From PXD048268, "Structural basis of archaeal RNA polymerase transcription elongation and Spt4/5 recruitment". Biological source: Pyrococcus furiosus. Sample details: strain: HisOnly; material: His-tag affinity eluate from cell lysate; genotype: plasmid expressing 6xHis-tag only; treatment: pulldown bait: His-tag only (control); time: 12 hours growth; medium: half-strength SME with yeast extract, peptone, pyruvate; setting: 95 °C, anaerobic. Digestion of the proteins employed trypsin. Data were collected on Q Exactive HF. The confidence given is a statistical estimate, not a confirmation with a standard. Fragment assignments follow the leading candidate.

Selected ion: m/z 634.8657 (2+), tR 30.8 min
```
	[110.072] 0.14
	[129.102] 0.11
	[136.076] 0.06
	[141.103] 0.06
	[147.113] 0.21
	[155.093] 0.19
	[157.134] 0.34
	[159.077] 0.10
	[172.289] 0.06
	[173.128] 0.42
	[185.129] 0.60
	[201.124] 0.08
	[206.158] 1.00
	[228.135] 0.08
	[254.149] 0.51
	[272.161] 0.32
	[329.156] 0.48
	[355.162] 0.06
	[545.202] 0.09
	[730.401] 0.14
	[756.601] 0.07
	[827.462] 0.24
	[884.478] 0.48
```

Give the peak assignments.
y1-H2O at 129.102 | y1 at 147.113 | a2 at 157.134 | int. AS at 159.077 | int. SI-CO at 173.128 | b2 at 185.129 | int. SI at 201.124 | int. NL at 228.135 | b3-H2O at 254.149 | b3 at 272.161 | int. PAGE at 355.162 | y7 at 730.401 | y8 at 827.462 | y9 at 884.478

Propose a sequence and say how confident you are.
1. IASIGPAGENLVK - 99%

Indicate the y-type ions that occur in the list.
y1, y7, y8 and y9.